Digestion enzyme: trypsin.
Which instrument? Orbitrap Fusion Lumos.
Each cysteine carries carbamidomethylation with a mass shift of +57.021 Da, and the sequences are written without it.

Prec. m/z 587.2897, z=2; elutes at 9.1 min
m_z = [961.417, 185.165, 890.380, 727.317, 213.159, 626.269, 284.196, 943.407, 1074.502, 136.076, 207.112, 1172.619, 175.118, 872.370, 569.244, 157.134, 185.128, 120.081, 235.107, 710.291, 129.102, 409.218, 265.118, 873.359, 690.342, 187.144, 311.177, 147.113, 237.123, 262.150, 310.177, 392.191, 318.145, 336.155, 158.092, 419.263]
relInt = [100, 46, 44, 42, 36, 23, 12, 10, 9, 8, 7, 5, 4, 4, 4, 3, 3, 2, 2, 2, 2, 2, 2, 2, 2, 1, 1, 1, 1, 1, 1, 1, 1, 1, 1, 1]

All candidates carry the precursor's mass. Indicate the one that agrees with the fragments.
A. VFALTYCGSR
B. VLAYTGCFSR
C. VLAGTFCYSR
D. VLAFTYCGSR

B
Matched b and y ions by option: 3 for A, 11 for B, 7 for C and 7 for D.

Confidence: very high, 99%
Ions assigned: 961.417 -> y8, 185.165 -> a2, 890.380 -> y7, 727.317 -> y6, 213.159 -> b2, 626.269 -> y5, 284.196 -> b3, 943.407 -> y8-H2O, 1074.502 -> y9, 136.076 -> Imm-Y, 207.112 -> internal AY-CO, 175.118 -> y1, 872.370 -> y7-H2O, 569.244 -> y4, 157.134 -> internal LA-CO, 185.128 -> internal LA, 120.081 -> Imm-F, 235.107 -> internal AY, 710.291 -> y6-NH3, 409.218 -> y3, 265.118 -> internal YT, 873.359 -> y7-NH3, 237.123 -> internal YT-CO, 262.150 -> y2, 392.191 -> y3-NH3, 318.145 -> internal AYT-H2O, 336.155 -> internal AYT, 158.092 -> y1-NH3